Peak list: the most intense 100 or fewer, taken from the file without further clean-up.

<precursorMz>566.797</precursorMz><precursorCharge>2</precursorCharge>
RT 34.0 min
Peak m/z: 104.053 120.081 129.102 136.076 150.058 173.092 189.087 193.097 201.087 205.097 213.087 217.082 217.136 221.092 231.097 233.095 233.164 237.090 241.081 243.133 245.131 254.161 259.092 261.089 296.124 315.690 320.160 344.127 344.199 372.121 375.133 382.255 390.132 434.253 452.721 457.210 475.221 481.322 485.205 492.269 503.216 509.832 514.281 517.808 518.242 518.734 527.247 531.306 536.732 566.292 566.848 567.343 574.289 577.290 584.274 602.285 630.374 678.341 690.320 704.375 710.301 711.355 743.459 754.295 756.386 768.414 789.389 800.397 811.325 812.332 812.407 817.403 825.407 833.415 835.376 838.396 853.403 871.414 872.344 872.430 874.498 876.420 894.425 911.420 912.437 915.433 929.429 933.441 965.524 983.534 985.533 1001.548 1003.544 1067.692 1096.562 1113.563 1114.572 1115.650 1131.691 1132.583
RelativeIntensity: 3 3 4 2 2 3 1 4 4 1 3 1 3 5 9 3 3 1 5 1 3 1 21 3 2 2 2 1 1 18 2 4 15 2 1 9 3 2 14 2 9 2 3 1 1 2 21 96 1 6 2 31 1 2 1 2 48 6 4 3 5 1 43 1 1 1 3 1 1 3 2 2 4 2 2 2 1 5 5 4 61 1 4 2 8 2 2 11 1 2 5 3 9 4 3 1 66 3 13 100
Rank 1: EEMLVPRKM (firm)
Formula: C48H85N13O14S2
Theoretical neutral mass: 1131.5780 Da
Matched intensity: 62%
Backbone bonds with an ion: 7 of 8
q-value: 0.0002
Protein: Small ribosomal subunit protein mS38 (AURKAIP1, Q9NWT8)
Protein positions: 61-69
Precursor neutral mass: 1131.579 Da
Stretches of unproven order: R7-K8
Peaks accounted for:
  104.053 Imm-M
  150.058 y1
  217.136 ML-CO internal
  231.097 a2
  233.095 EM-CO internal
  241.081 b2-H2O
  245.131 ML internal
  254.161 PR internal
  259.092 b2
  261.089 EM internal
  315.690 y5++
  344.199 MLV internal
  372.121 b3-H2O
  382.255 PRK internal
  390.132 b3
  434.253 y3
  475.221 a4
  481.322 VPRK internal
  485.205 b4-H2O
  492.269 b8++
  503.216 b4
  514.281 y4-NH3
  531.306 y4
  574.289 a5
  584.274 b5-H2O
  602.285 b5
  630.374 y5
  743.459 y6
  874.498 y7
  965.524 b8-H2O
  983.534 b8
  985.533 y8-H2O
  1003.544 y8
  1132.583 prec
Probable co-eluting peptide: AEGSVAREEW (2+), giving b2 201.087, y1 205.097, y5 690.320, y6 789.389, y7 876.420, b9 929.429, y8 933.441

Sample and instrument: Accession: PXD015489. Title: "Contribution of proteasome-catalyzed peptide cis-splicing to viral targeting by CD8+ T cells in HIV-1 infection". Biological source: Homo sapiens. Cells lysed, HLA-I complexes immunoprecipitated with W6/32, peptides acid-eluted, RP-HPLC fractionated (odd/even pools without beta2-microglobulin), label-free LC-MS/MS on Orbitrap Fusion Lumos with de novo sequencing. Experimental condition: strain: C8166; material: T cell line cells; treatment: HIV-1 IIIB infection; extract: HLA class I-bound peptides (W6/32 immunoprecipitation). The analysis was done without digesting the sample with a protease. Recorded on Orbitrap Fusion Lumos.